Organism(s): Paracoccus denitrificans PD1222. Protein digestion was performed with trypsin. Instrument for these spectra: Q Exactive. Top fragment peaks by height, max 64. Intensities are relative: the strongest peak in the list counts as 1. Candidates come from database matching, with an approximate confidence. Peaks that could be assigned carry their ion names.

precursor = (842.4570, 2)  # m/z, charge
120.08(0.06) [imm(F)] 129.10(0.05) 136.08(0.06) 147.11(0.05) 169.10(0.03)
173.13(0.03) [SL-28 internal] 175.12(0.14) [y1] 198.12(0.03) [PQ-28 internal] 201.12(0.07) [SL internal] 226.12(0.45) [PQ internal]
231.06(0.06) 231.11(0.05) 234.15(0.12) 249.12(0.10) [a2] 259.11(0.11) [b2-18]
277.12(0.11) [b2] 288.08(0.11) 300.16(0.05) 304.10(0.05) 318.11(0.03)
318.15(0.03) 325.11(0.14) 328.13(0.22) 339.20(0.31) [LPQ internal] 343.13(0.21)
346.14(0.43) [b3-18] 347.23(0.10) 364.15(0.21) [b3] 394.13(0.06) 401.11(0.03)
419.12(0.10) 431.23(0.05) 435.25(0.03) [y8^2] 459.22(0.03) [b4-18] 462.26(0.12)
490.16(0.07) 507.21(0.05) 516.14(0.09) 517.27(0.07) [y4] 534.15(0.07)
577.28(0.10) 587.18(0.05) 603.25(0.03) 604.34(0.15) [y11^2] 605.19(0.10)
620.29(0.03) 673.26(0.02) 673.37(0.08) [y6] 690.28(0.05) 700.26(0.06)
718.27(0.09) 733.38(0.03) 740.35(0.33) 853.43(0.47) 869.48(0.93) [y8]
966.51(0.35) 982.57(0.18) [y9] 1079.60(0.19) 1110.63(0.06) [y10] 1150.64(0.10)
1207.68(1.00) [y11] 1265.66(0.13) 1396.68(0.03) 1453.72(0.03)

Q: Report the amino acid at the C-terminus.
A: Arginine [R].

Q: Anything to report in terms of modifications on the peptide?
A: Nope.

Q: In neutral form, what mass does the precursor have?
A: 1682.899 Da = 2 × (m/z − 1.00728).

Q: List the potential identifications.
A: {"EFSLPQLPVGVNIDR": "confident"}

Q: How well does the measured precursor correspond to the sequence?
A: m/z (calc) = 842.4569; error = +0.2 ppm.